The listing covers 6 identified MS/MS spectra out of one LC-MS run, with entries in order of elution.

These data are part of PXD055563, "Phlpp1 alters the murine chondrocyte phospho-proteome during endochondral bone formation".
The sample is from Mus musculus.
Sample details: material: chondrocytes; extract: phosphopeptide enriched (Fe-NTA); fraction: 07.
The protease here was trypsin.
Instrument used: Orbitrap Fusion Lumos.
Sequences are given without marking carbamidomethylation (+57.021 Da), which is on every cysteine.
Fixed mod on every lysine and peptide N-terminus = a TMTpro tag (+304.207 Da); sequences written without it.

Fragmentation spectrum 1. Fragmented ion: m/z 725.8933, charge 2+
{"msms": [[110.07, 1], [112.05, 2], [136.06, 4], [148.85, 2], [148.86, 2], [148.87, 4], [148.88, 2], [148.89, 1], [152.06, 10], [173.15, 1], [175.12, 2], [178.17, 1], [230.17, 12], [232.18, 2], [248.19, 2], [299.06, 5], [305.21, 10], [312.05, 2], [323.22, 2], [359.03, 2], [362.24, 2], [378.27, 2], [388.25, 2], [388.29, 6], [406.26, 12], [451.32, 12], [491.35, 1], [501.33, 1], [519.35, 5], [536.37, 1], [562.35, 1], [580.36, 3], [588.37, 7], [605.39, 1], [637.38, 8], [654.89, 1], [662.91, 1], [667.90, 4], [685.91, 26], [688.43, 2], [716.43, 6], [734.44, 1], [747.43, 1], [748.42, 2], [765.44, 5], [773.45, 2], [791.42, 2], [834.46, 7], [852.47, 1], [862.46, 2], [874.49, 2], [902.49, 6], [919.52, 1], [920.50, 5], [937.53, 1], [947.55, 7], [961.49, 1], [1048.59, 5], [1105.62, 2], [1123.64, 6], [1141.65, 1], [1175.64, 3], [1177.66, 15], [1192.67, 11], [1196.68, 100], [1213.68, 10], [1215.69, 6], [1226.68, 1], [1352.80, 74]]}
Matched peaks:
451.32,y1 +K
580.36,y2 +E
637.38,y3 +G
765.44,y4 +Q
406.26,b1 +T
519.35,b2 +L
562.35,y2-H2O
747.43,y4-H2O
748.42,y4-NH3
834.46,y5-H3PO4
947.55,y6-H3PO4
501.33,b2-H2O
588.37,b3-H3PO4
716.43,b4-H3PO4
773.45,b5-H3PO4
902.49,b6-H3PO4
378.27,a1
491.35,a2
305.21,tag ion
Match: TLS(+79.97)QGEK
Estimated confidence: 0.99
Error: -0.4 ppm | Protein's organism: Mus musculus

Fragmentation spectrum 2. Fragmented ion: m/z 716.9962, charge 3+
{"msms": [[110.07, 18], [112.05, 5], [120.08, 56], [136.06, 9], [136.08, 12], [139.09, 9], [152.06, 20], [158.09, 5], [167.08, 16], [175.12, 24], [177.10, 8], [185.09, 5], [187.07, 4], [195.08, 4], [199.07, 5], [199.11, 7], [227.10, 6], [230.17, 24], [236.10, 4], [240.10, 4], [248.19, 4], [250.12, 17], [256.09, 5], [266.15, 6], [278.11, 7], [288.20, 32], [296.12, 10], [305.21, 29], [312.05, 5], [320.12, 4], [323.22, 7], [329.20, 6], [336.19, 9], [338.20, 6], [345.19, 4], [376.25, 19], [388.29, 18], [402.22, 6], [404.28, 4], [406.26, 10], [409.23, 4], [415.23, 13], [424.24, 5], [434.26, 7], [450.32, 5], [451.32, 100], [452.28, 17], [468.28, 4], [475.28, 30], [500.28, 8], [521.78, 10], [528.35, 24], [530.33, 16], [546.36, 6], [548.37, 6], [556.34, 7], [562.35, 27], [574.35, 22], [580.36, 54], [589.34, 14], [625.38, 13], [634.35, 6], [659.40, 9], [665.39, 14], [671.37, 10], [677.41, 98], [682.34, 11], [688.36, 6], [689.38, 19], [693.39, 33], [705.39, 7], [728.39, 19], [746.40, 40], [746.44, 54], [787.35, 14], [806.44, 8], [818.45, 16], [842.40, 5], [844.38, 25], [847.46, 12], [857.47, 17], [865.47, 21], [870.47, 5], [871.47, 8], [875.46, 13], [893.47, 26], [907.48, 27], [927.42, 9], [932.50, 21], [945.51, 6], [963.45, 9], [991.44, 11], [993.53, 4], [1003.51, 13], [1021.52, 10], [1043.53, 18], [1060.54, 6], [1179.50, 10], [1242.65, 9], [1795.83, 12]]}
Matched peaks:
451.32,y1 +K
580.36,y2 +E
677.41,y3 +P
406.26,b1 +T
787.35,b4 +S(+79.97)VD
844.38,b5 +G
991.44,b6 +F
562.35,y2-H2O
659.40,y3-H2O
746.44,y4-H3PO4
932.50,y6-H3PO4
475.28,b2-H3PO4
574.35,b3-H3PO4
689.38,b4-H3PO4
746.40,b5-H3PO4
893.47,b6-H3PO4
1021.52,b7-H3PO4
963.45,a6
187.07,internal GE
199.11,internal PE-CO
227.10,internal PE
120.08,F immonium
305.21,tag ion
Match: TS(+79.97)VDGFQGES(+79.97)PEK
Estimated confidence: 0.98
Error: -0.3 ppm | Protein's organism: Mus musculus

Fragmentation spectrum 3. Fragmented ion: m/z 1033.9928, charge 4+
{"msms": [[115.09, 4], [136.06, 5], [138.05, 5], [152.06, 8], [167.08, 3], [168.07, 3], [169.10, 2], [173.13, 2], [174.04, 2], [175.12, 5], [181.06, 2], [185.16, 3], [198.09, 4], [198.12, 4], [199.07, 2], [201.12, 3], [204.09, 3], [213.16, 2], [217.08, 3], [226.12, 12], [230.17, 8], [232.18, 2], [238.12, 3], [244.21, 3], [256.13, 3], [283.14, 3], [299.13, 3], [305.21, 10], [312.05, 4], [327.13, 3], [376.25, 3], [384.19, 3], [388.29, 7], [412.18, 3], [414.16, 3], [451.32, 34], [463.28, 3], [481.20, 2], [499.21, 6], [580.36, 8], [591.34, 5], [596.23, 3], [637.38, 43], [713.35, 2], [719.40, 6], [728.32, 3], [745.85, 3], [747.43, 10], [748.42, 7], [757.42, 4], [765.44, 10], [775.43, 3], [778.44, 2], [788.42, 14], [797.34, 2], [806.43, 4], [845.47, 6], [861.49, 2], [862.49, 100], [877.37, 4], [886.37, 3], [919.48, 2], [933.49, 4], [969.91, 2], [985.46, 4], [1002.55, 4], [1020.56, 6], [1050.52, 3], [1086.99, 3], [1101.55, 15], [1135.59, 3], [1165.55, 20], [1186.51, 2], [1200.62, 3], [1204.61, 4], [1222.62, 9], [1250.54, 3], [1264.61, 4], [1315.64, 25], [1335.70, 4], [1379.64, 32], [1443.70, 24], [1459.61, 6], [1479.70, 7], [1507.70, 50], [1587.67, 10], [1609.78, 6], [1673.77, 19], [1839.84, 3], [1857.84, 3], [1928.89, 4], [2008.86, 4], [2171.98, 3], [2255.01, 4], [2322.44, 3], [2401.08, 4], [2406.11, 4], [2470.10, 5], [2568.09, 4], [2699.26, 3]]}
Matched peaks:
451.32,y1 +K
580.36,y2 +E
637.38,y3 +G
765.44,y4 +Q
862.49,y5 +P
1020.56,y7 +GT
1135.59,y8 +D
1222.62,y9 +S
1335.70,y10 +I
719.40,b3 +REE
806.43,b4 +S
1050.52,b6 +PM(+15.99)
1165.55,b7 +D
1264.61,b8 +V
1379.64,b9 +D
1507.70,b10 +Q
886.37,b12^2+ +PS(+79.97)
747.43,y4-H2O
748.42,y4-NH3
845.47,y5-NH3
1002.55,y7-H2O
1204.61,y9-H2O
788.42,b4-H2O
1101.55,b7-CH4SO
1200.62,b8-CH4SO
1315.64,b9-CH4SO
1443.70,b10-CH4SO
745.85,b10-NH3^2+
1673.77,b12-H3PO4
877.37,b12-H2O^2+
1857.84,b14-H3PO4
969.91,b14-NH3^2+
1928.89,b15-H3PO4
2008.86,b15-H2O
2171.98,b17-H3PO4
2401.08,b19-H3PO4
2568.09,b20-H2O
778.44,a4
1479.70,a10
173.13,internal SI-CO
185.16,internal IV-CO
198.12,internal QP-CO
199.07,internal ES-H2O
201.12,internal SI
213.16,internal IV
217.08,internal ES
226.12,internal QP
238.12,internal PSA-H2O
256.13,internal PSA
283.14,internal PQG
384.19,internal PSAQ
412.18,internal PQGE
499.21,internal PSAQD
305.21,tag ion
Match: REESPM(+15.99)DVDQPS(+79.97)PSAQDTQSIVISDGTPQGEK
Estimated confidence: 0.98
Error: -0.5 ppm | Protein's organism: Mus musculus

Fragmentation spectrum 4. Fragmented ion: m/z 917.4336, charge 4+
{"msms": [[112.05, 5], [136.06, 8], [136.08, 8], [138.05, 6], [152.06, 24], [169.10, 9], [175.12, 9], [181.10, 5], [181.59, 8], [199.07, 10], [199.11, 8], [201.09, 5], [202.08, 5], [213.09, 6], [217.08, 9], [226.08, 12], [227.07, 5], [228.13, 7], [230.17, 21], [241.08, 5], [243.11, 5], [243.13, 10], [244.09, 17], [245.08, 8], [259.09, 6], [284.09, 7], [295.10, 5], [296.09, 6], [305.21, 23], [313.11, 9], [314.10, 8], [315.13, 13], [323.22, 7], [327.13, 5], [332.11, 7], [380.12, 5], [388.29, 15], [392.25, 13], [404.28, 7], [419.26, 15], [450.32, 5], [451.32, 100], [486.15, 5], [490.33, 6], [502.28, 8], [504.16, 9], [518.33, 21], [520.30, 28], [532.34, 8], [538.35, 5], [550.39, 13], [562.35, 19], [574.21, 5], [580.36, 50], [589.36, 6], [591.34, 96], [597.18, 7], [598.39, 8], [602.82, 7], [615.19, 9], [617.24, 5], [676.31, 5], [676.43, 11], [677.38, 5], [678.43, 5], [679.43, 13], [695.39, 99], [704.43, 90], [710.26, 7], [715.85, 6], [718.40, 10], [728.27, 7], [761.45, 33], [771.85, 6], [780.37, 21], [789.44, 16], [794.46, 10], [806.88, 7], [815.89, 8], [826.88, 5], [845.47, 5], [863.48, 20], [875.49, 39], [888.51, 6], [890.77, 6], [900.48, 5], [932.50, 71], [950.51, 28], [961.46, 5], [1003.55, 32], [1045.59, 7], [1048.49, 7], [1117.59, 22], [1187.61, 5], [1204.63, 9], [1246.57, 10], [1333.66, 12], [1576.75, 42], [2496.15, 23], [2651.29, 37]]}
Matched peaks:
451.32,y1 +K
580.36,y2 +E
695.39,y3 +D
794.46,y4 +V
961.46,y5 +S(+79.97)
1048.49,y6 +S
392.25,b1 +S
520.30,b2 +Q
591.34,b3 +A
704.43,b4 +L
761.45,b5 +G
875.49,b6 +N
1003.55,b7 +Q
1117.59,b8 +N
1204.63,b9 +S
1333.66,b10 +E
1576.75,b12 +NE
562.35,y2-H2O
677.38,y3-H2O
863.48,y5-H3PO4
950.51,y6-H3PO4
1187.61,b9-NH3
676.43,a4
199.07,internal SE-H2O
201.09,internal EA
202.08,internal NS
217.08,internal SE
226.08,internal EN-H2O
227.07,internal DE-H2O
243.11,internal NQ
243.13,internal LE
244.09,internal EN
245.08,internal DE
314.10,internal DDT-H2O
315.13,internal NEA
332.11,internal DDT
305.21,tag ion
Match: SQALGNQNSENEALLEGDDDTLSS(+79.97)VDEK
Estimated confidence: 0.98
Error: -0.7 ppm | Protein's organism: Mus musculus

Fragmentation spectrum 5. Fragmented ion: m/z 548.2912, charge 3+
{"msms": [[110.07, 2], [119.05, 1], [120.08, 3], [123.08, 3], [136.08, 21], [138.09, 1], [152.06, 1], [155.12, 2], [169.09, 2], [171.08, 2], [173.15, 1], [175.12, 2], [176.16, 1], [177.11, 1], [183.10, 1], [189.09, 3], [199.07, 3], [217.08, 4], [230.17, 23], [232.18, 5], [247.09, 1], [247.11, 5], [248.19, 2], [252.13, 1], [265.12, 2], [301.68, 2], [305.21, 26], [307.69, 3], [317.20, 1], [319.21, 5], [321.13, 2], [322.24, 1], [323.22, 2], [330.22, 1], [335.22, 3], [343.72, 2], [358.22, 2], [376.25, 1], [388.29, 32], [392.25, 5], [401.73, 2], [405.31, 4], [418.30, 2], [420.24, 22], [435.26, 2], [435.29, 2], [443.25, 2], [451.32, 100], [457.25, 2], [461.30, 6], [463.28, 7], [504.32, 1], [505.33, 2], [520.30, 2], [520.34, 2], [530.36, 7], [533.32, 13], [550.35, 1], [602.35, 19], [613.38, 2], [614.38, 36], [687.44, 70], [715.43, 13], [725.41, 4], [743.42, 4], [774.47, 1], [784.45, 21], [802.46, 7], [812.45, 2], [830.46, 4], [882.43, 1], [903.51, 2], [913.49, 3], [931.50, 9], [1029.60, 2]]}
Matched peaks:
451.32,y1 +K
614.38,y2 +Y
307.69,y2^2+
743.42,y3 +E
830.46,y4 +S
420.24,b1 +D
533.32,b2 +I
725.41,y3-H2O
812.45,y4-H2O
602.35,b3-H3PO4
715.43,b4-H3PO4
802.46,b5-H3PO4
882.43,b5-H2O
931.50,b6-H3PO4
392.25,a1
505.33,a2
189.09,internal SE-CO
199.07,internal SE-H2O
217.08,internal SE
136.08,Y immonium
305.21,tag ion
Match: DIS(+79.97)LSEYK
Estimated confidence: 0.99
Error: +0.3 ppm | Protein's organism: Mus musculus

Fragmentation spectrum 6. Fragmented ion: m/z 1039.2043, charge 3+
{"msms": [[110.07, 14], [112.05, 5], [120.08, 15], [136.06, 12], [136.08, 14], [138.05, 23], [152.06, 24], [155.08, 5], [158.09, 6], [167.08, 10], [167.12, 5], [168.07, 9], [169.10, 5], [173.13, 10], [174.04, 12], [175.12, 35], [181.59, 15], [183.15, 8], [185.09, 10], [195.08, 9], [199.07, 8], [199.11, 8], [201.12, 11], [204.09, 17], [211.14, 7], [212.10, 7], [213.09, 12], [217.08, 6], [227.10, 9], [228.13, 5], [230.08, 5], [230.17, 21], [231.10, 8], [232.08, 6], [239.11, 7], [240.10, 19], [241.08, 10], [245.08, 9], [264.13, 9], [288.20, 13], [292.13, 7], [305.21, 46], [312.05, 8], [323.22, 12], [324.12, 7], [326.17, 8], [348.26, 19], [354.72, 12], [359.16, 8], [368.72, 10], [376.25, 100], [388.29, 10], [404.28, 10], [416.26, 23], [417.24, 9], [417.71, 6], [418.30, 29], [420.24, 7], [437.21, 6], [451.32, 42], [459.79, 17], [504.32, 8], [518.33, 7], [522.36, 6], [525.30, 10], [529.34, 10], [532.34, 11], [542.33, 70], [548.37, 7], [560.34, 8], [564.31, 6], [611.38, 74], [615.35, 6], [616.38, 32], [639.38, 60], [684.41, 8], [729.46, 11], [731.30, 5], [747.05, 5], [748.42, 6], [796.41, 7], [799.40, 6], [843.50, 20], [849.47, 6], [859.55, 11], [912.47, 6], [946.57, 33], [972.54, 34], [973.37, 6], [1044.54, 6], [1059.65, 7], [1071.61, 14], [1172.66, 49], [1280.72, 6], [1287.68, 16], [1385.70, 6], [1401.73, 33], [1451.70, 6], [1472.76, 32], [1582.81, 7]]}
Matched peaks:
175.12,y1 +R
288.20,y2 +L
416.26,y3 +Q
529.34,y4 +I
616.38,y5 +S
729.46,y6 +L
843.50,y7 +N
972.54,y8 +E
1071.61,y9 +V
1172.66,y10 +T
1287.68,y11 +D
1401.73,y12 +N
1472.76,y13 +A
376.25,b1 +A
1044.54,b7
158.09,y1-NH3
1582.81,y14-H2O
542.33,b3-H3PO4
639.38,b4-H3PO4
946.57,b7-H3PO4
1059.65,b8-H3PO4
348.26,a1
173.13,internal TV-CO
183.15,internal PL-CO
199.07,internal DT-H2O
201.12,internal TV
211.14,internal PL
213.09,internal TE-H2O
217.08,internal DT
228.13,internal NL
230.08,internal ND
231.10,internal TE
359.16,internal TEQ
518.33,internal PPPLL
305.21,tag ion
Match: APS(+79.97)PPPLLTEQQANDTVENLSIQLR
Estimated confidence: 0.99
Error: -0.4 ppm | Protein's organism: Mus musculus